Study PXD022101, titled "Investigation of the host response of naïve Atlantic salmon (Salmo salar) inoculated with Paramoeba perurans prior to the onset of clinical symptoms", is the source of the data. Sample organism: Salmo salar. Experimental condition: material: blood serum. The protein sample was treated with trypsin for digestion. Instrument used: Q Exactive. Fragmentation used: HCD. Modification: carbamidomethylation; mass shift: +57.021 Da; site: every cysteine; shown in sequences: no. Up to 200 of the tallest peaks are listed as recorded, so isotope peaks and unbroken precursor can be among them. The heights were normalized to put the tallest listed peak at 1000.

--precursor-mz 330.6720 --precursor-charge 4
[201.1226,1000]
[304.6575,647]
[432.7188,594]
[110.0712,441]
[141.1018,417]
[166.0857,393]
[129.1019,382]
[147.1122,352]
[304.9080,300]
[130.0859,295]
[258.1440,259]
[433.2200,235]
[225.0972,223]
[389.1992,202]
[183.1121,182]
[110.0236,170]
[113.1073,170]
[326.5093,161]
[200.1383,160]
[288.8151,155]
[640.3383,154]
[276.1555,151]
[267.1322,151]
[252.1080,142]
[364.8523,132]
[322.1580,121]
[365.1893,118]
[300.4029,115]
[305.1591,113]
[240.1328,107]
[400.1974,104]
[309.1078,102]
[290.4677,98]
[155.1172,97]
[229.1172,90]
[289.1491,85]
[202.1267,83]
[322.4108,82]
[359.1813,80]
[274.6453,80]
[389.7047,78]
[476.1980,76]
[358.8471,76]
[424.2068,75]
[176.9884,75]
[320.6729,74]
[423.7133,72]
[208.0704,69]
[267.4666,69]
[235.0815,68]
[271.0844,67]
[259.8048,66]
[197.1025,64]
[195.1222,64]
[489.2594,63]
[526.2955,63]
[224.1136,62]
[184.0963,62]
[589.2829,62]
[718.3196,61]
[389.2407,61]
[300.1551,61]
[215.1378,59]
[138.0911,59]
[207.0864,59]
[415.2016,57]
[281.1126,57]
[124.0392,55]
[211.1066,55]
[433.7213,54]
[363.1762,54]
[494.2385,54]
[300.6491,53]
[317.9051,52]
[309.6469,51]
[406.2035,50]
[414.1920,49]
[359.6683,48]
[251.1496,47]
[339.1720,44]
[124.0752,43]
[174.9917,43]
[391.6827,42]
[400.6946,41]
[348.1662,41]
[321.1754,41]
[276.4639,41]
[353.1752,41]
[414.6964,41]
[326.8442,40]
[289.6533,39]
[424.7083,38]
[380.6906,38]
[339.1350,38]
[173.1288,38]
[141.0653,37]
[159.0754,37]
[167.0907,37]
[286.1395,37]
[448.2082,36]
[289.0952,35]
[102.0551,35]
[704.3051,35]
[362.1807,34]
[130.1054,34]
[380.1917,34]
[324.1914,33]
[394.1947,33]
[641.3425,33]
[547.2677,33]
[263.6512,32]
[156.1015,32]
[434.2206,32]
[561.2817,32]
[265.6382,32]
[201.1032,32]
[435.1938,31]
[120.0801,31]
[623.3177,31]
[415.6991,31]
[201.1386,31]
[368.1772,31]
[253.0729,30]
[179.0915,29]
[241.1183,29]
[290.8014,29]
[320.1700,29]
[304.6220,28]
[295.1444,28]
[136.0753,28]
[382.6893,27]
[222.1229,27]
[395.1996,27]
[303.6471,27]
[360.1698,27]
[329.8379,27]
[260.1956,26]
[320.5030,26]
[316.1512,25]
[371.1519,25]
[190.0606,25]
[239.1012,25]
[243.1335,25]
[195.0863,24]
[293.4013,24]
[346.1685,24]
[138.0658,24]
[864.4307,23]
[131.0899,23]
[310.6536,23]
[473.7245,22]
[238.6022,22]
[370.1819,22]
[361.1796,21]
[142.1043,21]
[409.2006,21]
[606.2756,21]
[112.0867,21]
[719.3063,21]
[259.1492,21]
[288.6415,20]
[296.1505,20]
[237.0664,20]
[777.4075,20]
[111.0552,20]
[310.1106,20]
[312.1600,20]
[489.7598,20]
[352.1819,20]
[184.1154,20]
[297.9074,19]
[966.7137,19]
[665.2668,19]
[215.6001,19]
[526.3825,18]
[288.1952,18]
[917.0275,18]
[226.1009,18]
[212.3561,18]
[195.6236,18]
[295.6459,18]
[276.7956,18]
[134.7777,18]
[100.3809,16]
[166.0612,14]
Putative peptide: NLDLSHNHLEK (0.99)
Elemental formula: C56H90N18O19; Monoisotopic mass: 1318.6630 Da; Source protein: Leucine-rich alpha-2-glycoprotein isoform X1 (LOC106571173, A0A1S3M888); Position in protein: 223-233; Taxon: Salmo salar; Residues the ladder does not order: N1-L2
Annotation: 102.0551 is imm(E), 110.0712 is imm(H), 129.1019 is y1-H2O, 130.0859 is y1-NH3, 130.1054 is y1-H2O iso1, 131.0899 is y1-NH3 iso1, 147.1122 is y1, 195.1222 is y3++, 195.6236 is y3++ iso1, 200.1383 is a2, 211.1066 is b2-NH3, 258.1440 is y2-H2O, 259.1492 is y2-H2O iso1, 259.8048 is y6+++, 263.6512 is y4++, 276.1555 is y2, 288.8151 is y7+++, 289.1491 is y7+++ iso1, 312.1600 is y5-NH3++, 316.1512 is int(DLS), 320.6729 is y5++, 321.1754 is y5++ iso1, 326.5093 is y8+++, 326.8442 is y8+++ iso1, 364.8523 is y9+++, 365.1893 is int(NHL), 380.1917 is y6-H2O++, 380.6906 is y6-NH3++, 389.1992 is y6++, 389.2407 is y3, 389.7047 is y6++ iso1, 423.7133 is y7-H2O++, 424.2068 is y7-NH3++, 424.7083 is y7-NH3++ iso1, 432.7188 is y7++, 433.2200 is y7++ iso1, 433.7213 is y7++ iso2, 434.2206 is y7++ iso3, 476.1980 is int(SHNH), 489.2594 is y8++, 489.7598 is y8++ iso1, 526.2955 is y4, 623.3177 is y5-NH3, 640.3383 is y5, 641.3425 is y5 iso1, 777.4075 is y6, 864.4307 is y7